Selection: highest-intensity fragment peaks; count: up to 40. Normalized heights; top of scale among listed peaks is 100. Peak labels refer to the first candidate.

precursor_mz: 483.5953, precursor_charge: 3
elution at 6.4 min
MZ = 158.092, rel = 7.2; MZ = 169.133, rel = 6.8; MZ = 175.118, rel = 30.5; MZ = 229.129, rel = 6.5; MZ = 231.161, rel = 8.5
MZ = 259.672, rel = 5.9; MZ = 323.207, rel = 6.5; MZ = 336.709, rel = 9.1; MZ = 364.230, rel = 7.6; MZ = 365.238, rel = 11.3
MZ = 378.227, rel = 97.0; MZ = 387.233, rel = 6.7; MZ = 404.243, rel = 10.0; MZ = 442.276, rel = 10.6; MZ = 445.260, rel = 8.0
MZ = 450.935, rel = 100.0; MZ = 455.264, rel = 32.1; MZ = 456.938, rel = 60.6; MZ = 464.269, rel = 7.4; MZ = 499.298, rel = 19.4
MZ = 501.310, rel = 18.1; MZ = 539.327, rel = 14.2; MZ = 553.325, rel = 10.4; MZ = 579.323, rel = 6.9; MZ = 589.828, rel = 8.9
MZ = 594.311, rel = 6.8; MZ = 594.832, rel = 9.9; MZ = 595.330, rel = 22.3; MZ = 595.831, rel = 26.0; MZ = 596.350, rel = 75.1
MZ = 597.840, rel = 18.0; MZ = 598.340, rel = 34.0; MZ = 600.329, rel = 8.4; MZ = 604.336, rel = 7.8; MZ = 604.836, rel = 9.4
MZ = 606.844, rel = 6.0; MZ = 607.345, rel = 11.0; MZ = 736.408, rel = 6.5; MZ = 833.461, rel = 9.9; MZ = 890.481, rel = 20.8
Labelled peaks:
175.118	y1+ +R
442.276	y4+ +PVA
499.298	y5+ +G
596.350	y6+ +P
231.161	b1++ +(tmtpro)-R
259.672	b2++ +G
336.709	b4++ +PG
158.092	y1-NH3+
229.129	y2-NH3+
579.323	y6-NH3+
736.408	y8-H3PO4+
833.461	y9-H3PO4+
890.481	y10-H3PO4+
501.310	b2-NH3+
378.227	b5-H3PO4++
455.264	b7-H3PO4++
553.325	b9-H3PO4++
450.935	precursor-H3PO4+++
Call: (tmtpro)-RGPGT(ph)PGPVAR - 99%
Elemental formula: C53[13C]7H103N18[15N]2O19P | Theoretical neutral mass: 1447.7622 Da | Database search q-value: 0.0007 | Measured neutral mass: 1447.764 Da

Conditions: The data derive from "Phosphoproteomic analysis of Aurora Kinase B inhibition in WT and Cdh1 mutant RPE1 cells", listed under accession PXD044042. Biological source: Homo sapiens. Sample conditions: strain: RPE1; material: cells; tmt mix: wild type and Cdh1 mutant, barasertib and untreated. Digestion enzyme: trypsin. Run on Orbitrap Eclipse, fragmented with HCD.